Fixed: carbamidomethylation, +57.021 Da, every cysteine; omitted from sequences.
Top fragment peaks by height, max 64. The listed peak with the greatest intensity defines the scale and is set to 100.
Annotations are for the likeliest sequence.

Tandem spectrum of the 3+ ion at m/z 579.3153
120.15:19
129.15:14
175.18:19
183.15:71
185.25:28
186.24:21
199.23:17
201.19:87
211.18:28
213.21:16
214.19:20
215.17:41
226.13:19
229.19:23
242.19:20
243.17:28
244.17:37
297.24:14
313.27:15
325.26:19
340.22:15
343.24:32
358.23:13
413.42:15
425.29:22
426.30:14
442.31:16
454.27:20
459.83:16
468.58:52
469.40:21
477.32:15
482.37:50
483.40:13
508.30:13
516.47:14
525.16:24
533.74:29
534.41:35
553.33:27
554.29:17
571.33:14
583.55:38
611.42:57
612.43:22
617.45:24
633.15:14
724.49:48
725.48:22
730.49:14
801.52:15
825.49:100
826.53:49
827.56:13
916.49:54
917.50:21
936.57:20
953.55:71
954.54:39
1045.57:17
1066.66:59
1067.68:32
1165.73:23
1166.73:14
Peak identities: y1+ = 175.18, y3+ = 425.29, y3++ = 213.21, y4+ = 482.37, y5+ = 611.42, y6+ = 724.49, y7+ = 825.49, y7++ = 413.42, y8+ = 953.55, y8++ = 477.32, y9+ = 1066.66, y9++ = 533.74, y10+ = 1165.73, y10++ = 583.55, y11++ = 633.15, b2+ = 229.19, b3+ = 358.23, b5+ = 571.33, y8-NH3+ = 936.57, b2-H2O+ = 211.18, b3-H2O+ = 340.22, b4-H2O+ = 454.27, b5-H2O+ = 553.33, a2+ = 201.19, y4+ iso1 = 483.40, y5+ iso1 = 612.43, y6+ iso1 = 725.48, y7+ iso1 = 826.53, y8+ iso1 = 954.54, y9+ iso1 = 1067.68, y10+ iso1 = 1166.73
Sequences that fit:
- EVENVVLQTLEGHLR (0.99)
Modified residues: none
Elemental formula: C75H126N22O25
Monoisotopic mass: 1734.9264 Da
Precursor error: -1.4 ppm
Bonds covered: 12 of 14
Organism: Exaiptasia diaphana

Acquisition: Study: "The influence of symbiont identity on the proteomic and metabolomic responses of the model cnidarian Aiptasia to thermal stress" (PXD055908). This sample is of Exaiptasia diaphana origin. Sample conditions: material: host tissue fraction (symbionts removed). Digestion: trypsin. Fragmentation: HCD; instrument: Orbitrap Fusion Lumos. The fragment scans are low resolution (about ±0.5 m/z).